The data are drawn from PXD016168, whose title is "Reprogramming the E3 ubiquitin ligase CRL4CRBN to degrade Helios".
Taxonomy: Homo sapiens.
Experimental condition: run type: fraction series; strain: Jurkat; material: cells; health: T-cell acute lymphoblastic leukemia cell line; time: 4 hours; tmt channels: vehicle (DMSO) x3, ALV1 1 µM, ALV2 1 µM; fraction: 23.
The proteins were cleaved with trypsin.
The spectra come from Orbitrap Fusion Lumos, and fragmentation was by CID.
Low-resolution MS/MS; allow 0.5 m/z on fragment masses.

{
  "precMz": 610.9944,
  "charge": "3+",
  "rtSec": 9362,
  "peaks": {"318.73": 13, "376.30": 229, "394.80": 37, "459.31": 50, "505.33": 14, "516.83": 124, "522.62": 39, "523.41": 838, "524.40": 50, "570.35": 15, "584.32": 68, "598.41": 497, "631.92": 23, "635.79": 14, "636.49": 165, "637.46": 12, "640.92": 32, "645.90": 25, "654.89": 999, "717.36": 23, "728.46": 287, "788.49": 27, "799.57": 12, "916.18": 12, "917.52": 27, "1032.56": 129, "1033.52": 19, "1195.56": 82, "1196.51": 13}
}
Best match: (+229.16)-DPQFAEDYIFK(+229.16) (0.99)
Mods: a TMT 6/10/11-plex tag on the N-terminus and a TMT 6/10/11-plex tag on K11
Elemental formula: C81[13C]8H129N15[15N]2O24
Calculated mass: 1829.9605 Da
Error: +0.4 ppm
Matched intensity: 95%
Species: Homo sapiens
Order not fixed by the main ion series: D1-Q3
Labelled peaks:
b9^2: 654.89
y2: 523.41
b8^2: 598.41
b10^2: 728.46
y1: 376.30
y3: 636.49
b7: 1032.56
b7^2: 516.83
b8: 1195.56
b6^2: 459.31
y2 isotope: 524.40
y6^2: 522.62
b5^2: 394.80
b6: 917.52
b5: 788.49
b9-H2O^2: 645.90
b4: 717.36
b7 isotope: 1033.52
b3: 570.35
b8 isotope: 1196.51
y4: 799.57
y3 isotope: 637.46